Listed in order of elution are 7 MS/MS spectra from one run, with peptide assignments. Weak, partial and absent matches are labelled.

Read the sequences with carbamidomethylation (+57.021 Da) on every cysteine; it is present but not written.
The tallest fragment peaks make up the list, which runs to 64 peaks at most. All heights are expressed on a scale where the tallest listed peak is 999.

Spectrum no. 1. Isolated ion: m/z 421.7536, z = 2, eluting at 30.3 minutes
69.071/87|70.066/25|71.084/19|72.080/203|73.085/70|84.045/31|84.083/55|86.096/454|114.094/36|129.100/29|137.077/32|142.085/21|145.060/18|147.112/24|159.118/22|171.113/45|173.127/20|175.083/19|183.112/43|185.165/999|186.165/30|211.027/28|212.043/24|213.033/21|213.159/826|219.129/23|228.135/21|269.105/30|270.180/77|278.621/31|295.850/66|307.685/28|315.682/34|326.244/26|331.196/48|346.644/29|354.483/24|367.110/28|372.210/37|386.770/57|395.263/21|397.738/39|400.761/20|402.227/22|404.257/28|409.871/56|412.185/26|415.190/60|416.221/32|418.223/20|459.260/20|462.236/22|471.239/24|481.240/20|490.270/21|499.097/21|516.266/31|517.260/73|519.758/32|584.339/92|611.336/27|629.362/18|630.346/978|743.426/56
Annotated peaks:
imm. P	70.066
imm. V	72.080
imm. L/I	86.096
y1-H2O	129.100
y1	147.112
a2	185.165
b2	213.159
b3	326.244
y3	331.196
y5	517.260
y6	630.346
y7	743.426
Best match: VIIS(fo)APSK [highly likely, 85%]

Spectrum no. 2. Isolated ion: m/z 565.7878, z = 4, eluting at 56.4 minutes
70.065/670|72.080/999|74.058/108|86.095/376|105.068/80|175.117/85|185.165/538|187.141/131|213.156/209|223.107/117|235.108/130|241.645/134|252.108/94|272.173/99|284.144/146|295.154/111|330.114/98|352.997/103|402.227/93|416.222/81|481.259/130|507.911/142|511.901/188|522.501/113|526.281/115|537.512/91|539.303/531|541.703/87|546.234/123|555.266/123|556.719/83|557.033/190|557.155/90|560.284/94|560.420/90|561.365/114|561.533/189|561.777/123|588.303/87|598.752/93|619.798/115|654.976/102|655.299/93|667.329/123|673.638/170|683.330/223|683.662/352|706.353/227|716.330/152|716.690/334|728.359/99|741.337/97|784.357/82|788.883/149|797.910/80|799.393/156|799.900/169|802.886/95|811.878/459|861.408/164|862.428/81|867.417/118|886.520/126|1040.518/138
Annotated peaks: no ion series assigned
Best match: no confident match

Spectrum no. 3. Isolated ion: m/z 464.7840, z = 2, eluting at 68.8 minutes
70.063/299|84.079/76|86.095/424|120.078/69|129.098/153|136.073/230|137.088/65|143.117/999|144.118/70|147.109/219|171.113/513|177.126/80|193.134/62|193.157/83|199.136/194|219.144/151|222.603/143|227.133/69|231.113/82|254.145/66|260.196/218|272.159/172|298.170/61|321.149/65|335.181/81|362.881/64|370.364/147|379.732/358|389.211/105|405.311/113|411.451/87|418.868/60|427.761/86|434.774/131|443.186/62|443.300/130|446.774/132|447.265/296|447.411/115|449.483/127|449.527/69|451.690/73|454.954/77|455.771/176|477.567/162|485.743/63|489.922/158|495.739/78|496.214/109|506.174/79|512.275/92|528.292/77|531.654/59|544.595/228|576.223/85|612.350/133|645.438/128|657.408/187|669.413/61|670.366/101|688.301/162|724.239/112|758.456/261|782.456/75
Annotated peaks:
imm. L/I	86.095
imm. F	120.078
a2	143.117
a2 iso1	144.118
b2	171.113
y2	260.196
b3	272.159
y6(2+)	379.732
y7-NH3(2+)	427.761
y5	657.408
y6	758.456
b7	782.456
Best match: GLTFHLLK [highly likely, 90%]

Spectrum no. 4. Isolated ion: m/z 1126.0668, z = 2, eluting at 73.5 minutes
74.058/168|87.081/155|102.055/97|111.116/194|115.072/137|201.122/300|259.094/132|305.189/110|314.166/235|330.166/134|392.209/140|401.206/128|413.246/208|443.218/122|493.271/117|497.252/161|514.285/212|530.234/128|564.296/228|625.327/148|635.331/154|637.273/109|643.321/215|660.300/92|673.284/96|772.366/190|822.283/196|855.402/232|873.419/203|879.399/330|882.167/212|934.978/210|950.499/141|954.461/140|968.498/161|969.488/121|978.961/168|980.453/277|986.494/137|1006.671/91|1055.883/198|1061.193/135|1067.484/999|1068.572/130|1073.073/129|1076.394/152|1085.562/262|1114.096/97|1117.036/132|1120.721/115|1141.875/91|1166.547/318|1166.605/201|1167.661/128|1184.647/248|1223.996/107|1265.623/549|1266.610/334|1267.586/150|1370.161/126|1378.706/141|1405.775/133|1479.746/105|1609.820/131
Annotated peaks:
a1	74.058
imm. E	102.055
b2	201.122
b3	330.166
y4	392.209
b4	401.206
y5	493.271
b5	514.285
y6	564.296
b6-H2O	625.327
y7	635.331
b6	643.321
b7	772.366
b8-H2O	855.402
b8	873.419
y9	879.399
b9-H2O	954.461
Best match: TVEAIEETVVVSIDEAATSSAK via the M+2 peak [highly likely, 90%]

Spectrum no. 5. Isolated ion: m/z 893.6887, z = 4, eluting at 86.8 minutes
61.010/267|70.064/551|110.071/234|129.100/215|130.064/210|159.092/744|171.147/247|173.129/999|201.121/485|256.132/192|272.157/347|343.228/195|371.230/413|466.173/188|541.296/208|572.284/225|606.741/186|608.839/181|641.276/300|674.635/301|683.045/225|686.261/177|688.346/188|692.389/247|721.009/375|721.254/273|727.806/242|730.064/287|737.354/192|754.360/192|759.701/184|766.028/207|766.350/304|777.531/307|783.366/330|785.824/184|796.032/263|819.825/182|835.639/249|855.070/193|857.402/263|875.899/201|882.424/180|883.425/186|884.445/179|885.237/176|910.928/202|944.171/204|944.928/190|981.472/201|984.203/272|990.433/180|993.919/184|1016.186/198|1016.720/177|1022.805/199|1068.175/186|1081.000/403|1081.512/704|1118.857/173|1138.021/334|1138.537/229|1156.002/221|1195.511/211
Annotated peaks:
imm. P	70.064
imm. H	110.071
imm. W	159.092
y5	641.276
y6	754.360
Best match: IHDLIGIHTDVPAPDMGTNAQTM(ox)AWILDEYSK via the M+3 peak [less likely, 25%] or IHDLIGIHTDVPAPDM(ox)GTNAQTMAWILDEYSK via the M+3 peak [less likely, 5%]
These differ only in where the modification sits.

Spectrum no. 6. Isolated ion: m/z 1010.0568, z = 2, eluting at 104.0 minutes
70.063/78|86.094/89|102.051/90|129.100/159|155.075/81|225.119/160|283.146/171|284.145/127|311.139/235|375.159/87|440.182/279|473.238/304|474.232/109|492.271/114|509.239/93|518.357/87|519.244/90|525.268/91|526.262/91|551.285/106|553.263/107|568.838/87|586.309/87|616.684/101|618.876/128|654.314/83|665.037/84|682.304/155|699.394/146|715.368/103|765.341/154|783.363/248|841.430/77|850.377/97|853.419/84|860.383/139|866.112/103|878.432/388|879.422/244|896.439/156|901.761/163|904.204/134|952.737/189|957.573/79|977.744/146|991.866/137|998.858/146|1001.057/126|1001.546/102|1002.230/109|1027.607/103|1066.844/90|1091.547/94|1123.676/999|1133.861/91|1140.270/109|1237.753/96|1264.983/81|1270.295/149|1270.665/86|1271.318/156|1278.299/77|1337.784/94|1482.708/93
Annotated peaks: no ion series assigned
Best match: no peptide assigned

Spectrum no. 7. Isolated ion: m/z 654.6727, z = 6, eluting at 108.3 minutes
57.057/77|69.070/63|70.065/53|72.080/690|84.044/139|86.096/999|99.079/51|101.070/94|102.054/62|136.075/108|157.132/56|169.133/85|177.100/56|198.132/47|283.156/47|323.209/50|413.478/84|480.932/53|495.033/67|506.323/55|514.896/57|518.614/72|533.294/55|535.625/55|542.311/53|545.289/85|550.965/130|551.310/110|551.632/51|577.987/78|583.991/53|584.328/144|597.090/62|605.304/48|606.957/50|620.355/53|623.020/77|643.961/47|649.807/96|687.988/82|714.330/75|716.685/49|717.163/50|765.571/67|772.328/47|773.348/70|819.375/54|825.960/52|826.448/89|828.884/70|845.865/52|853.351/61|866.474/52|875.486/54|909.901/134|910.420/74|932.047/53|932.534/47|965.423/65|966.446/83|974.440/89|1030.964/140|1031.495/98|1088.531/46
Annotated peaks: no ion series assigned
Best match: no peptide assigned

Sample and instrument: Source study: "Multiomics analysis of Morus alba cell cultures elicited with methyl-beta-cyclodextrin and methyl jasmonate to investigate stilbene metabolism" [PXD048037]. The biological source of the sample is Morus alba. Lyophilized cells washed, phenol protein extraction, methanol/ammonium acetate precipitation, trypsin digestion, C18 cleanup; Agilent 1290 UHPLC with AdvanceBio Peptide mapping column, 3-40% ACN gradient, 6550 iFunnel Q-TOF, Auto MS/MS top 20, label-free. Conditions of this sample: material: suspension culture cells; extract: total protein, phenol extraction, tryptic digest. Proteolysis was carried out with trypsin. Acquisition details: instrument 6550 iFunnel Q-TOF LC/MS, fragmentation CID.